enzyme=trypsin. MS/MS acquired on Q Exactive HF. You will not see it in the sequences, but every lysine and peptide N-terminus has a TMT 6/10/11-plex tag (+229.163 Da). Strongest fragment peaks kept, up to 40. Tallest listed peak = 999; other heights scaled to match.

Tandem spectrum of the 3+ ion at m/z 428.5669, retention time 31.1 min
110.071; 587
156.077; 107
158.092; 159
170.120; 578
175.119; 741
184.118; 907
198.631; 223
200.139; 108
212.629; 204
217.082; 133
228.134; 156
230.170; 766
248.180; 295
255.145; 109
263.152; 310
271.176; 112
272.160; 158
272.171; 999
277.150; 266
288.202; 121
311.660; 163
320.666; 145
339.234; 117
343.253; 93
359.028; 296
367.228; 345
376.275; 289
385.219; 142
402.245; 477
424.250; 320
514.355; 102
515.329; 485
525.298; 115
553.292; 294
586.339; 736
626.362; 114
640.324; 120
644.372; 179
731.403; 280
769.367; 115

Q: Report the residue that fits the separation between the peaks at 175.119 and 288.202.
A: For a gap of 113.083, the match is leucine or isoleucine (L/I), with residue mass 113.084.

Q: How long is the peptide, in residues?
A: It contains 9 residues.

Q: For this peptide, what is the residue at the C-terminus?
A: The residue is arginine (R).

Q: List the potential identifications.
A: HGESELNLR (0.99)

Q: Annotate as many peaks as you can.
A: 110.071 is H immonium, 158.092 is y1-NH3, 175.119 is y1, 184.118 is b1 2+, 200.139 is internal-LN-CO, 212.629 is b2 2+, 217.082 is internal-ES, 228.134 is internal-LN, 230.170 is intact tag, 271.176 is y2-NH3, 277.150 is b3 2+, 288.202 is y2, 311.660 is b4-H2O 2+, 320.666 is b4 2+, 339.234 is a1, 367.228 is b1, 385.219 is y3-NH3, 402.245 is y3, 424.250 is b2, 515.329 is y4, 525.298 is a3, 553.292 is b3, 626.362 is y5-H2O, 640.324 is b4, 644.372 is y5, 731.403 is y6, 769.367 is b5

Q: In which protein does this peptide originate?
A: 6-phosphofructo-2-kinase/fructose-2,6-biphosphatase 1 (PFKFB1, A0A9L0TT49), residues 270 to 278; the same sequence is also encoded elsewhere (other genes: 1).

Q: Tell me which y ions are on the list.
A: y1, y2, y3, y4, y5 and y6.

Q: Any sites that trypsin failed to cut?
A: None present.

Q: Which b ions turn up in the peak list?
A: b1, b2, b3, b4 and b5.